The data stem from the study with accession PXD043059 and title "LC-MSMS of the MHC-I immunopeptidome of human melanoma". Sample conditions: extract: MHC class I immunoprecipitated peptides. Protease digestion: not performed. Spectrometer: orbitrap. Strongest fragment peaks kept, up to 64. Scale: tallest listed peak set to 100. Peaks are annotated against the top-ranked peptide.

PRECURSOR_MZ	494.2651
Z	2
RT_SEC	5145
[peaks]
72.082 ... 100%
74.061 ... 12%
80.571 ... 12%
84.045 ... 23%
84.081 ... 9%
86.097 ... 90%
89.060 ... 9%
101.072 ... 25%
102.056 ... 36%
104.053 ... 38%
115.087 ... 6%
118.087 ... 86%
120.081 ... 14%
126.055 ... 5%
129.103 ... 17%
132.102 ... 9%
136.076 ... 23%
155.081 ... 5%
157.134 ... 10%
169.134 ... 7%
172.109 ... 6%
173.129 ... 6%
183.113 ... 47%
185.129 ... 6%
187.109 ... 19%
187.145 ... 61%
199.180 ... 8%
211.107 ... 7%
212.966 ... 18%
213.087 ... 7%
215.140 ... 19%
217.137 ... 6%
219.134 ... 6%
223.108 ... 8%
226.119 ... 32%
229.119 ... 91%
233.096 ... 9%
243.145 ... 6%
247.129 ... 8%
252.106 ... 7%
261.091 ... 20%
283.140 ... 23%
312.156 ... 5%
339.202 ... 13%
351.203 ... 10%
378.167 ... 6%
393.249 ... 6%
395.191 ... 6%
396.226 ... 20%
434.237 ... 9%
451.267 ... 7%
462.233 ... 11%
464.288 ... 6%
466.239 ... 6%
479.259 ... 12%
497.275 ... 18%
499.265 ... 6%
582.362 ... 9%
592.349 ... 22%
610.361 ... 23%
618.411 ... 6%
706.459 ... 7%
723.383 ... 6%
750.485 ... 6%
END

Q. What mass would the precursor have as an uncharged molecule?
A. 986.516 Da, from (m/z − 1.00728) × 2.

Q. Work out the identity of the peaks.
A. imm V (72.082), a1 (74.061), imm E-H2O (84.045), imm L/I (86.097), imm Q (101.072), imm E (102.056), imm M (104.053), y1 (118.087), internal-GP (155.081), a2 (187.145), b2 (215.140), internal-PQ (226.119), y2-H2O (229.119), internal-ME-CO (233.096), y2 (247.129), internal-ME (261.091), internal-GPQ (283.140), internal-PQL (339.202), b4-H2O (351.203), y3 (378.167), internal-LGPQ (396.226), b5-H2O (479.259), b5 (497.275), a6 (582.362), b6-H2O (592.349), b6 (610.361), b7-H2O (723.383)

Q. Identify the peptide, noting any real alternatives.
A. TLGPQLMEV - 0.99

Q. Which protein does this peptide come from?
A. Transmembrane glycoprotein NMB (GPNMB, Q14956), residues 202 to 210.

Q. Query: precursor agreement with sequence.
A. By calculation the m/z is 494.2626, which means an error of +5.0 ppm.

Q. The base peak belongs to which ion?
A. The peak at m/z 72.082 comes from imm V, that is, the immonium ion of valine.

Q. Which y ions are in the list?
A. y1, y2 and y3.